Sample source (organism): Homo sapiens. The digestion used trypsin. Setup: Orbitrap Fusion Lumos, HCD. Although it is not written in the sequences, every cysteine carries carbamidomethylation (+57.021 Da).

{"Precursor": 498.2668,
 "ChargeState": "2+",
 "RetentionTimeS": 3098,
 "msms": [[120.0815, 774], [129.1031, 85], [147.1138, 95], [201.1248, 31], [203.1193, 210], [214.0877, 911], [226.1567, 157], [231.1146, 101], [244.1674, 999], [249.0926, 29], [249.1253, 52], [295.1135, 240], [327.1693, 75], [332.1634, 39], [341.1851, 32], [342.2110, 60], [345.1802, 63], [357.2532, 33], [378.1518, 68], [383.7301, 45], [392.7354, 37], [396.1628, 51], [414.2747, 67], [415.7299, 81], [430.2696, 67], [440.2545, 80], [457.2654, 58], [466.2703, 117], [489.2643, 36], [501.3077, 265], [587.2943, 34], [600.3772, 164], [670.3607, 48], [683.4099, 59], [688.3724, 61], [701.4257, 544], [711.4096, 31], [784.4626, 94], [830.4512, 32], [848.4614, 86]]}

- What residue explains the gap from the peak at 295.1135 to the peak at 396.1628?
  The difference is 101.0493, which corresponds to threonine (T), residue mass 101.0477.

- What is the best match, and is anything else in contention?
  FM[+15.9949]TVSGLPK
Probability correct: 99%

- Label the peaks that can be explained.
  y1 = 147.1138, y2 = 244.1674, y3 = 357.2532, y4 = 414.2747, y5 = 501.3077, y6 = 600.3772, y7 = 701.4257, y8 = 848.4614, b2 = 295.1135, b3 = 396.1628, y1-18 = 129.1031, y2-18 = 226.1567, y7-18 = 683.4099, y7-18^2+ = 342.2110, y8-64 = 784.4626, y8-18 = 830.4512, y8-18^2+ = 415.7299, b2-64 = 231.1146, b3-64 = 332.1634, b3-18 = 378.1518, b7-64 = 688.3724, parent-64^2+ = 466.2703, parent-18^2+ = 489.2643, internal-TV = 201.1248, internal-M[+15.9949]T = 249.0926, internal-TVSG = 345.1802, imm. F = 120.0815

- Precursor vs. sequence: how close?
  Against the calculated m/z of 498.2652, the error is +3.3 ppm.

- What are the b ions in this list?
  b2 and b3.

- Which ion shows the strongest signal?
  The peak at m/z 244.1674 is the ion y2, which here means the last 2 residues (PK), charge 1+.

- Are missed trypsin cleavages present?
  Zero missed sites.